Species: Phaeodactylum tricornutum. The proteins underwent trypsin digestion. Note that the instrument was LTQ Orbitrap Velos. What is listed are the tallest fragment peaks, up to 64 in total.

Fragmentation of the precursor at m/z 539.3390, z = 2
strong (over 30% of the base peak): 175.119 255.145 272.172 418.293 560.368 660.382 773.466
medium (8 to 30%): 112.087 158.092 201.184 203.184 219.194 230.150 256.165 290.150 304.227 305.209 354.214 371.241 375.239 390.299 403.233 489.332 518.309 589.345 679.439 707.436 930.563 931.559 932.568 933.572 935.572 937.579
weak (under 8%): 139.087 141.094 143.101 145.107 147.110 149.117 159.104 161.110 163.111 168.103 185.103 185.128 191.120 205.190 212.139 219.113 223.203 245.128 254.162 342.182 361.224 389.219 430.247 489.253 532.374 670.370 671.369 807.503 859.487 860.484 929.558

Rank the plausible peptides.
[+304.2054]-IAAFVPR [99%]

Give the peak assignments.
175.119 is y(1)+, 272.172 is y(2)+, 371.241 is y(3)+, 518.309 is y(4)+, 589.345 is y(5)+, 660.382 is y(6)+, 418.293 is b(1)+, 489.332 is b(2)+, 560.368 is b(3)+, 707.436 is b(4)+, 158.092 is y(1)-NH3+, 254.162 is y(2)-H2O+, 255.145 is y(2)-NH3+, 354.214 is y(3)-NH3+, 390.299 is a(1)+, 532.374 is a(3)+, 679.439 is a(4)+, 219.113 is AF internal, 290.150 is AAF internal, 389.219 is AAFV internal, 112.087 is R-NH3 immonium

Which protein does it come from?
40S ribosomal protein S23 (PTTT1_LOCUS29225, A0A8J9S7H6), residues 81 to 87.

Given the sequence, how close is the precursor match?
Theoretical m/z 539.3397; mass error -1.4 ppm.